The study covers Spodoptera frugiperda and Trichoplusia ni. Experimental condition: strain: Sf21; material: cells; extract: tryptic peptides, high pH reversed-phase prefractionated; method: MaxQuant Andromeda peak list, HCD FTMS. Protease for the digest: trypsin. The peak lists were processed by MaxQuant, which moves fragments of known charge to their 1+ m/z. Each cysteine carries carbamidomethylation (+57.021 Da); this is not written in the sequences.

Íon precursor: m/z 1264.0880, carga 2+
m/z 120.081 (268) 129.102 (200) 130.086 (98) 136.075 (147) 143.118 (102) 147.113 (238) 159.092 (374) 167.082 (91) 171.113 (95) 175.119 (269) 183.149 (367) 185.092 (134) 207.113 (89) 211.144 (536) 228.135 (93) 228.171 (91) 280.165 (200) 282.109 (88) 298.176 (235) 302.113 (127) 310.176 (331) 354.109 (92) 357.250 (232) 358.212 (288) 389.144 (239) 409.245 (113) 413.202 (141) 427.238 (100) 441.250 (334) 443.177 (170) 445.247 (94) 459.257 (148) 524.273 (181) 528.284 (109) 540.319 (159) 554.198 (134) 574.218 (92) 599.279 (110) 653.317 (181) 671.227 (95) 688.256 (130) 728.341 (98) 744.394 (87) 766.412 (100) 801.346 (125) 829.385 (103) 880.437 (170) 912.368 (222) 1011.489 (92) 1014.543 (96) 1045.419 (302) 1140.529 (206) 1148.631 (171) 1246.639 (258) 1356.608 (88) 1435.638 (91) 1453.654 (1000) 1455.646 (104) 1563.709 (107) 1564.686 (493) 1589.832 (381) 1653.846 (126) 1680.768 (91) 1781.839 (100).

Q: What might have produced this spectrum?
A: WDSPLFTVQPTDEMNLEDVYK, very high

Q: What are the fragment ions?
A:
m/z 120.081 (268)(imm. F) 129.102 (200)(y1-H2O) 130.086 (98)(y1-NH3) 136.075 (147)(imm. Y) 143.118 (102)(?) 147.113 (238)(y1) 159.092 (374)(imm. W) 167.082 (91)(internal SP-H2O) 171.113 (95)(?) 175.119 (269)(?) 183.149 (367)(internal PL-CO) 185.092 (134)(internal SP) 207.113 (89)(?) 211.144 (536)(internal PL) 228.135 (93)(internal VQ) 228.171 (91)(?) 280.165 (200)(internal SPL-H2O) 282.109 (88)(?) 298.176 (235)(internal SPL) 302.113 (127)(b2) 310.176 (331)(y2) 354.109 (92)(?) 357.250 (232)(?) 358.212 (288)(internal PLF) 389.144 (239)(b3) 409.245 (113)(y3) 413.202 (141)(internal DSPL) 427.238 (100)(?) 441.250 (334)(?) 443.177 (170)(internal PTDE) 445.247 (94)(internal SPLF) 459.257 (148)(internal PLFT) 524.273 (181)(y4) 528.284 (109)(?) 540.319 (159)(?) 554.198 (134)(?) 574.218 (92)(internal PTDEM) 599.279 (110)(b5) 653.317 (181)(y5) 671.227 (95)(?) 688.256 (130)(?) 728.341 (98)(b6-H2O) 744.394 (87)(?) 766.412 (100)(y6) 801.346 (125)(?) 829.385 (103)(b7-H2O) 880.437 (170)(y7) 912.368 (222)(?) 1011.489 (92)(y8) 1014.543 (96)(?) 1045.419 (302)(?) 1140.529 (206)(y9) 1148.631 (171)(?) 1246.639 (258)(?) 1356.608 (88)(y11) 1435.638 (91)(y12-H2O) 1453.654 (1000)(y12) 1455.646 (104)(?) 1563.709 (107)(y13-H2O) 1564.686 (493)(y13-NH3) 1589.832 (381)(?) 1653.846 (126)(?) 1680.768 (91)(y14) 1781.839 (100)(y15).

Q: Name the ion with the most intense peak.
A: That's y12 at m/z 1453.654, in other words the last 12 residues (PTDEMNLEDVYK), charge 1+.

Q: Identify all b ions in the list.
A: b2, b3 and b5.

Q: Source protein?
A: Protein KTI12 homolog (LOC118279889, A0A9R0E4Q6, Spodoptera frugiperda), residues 158 to 178.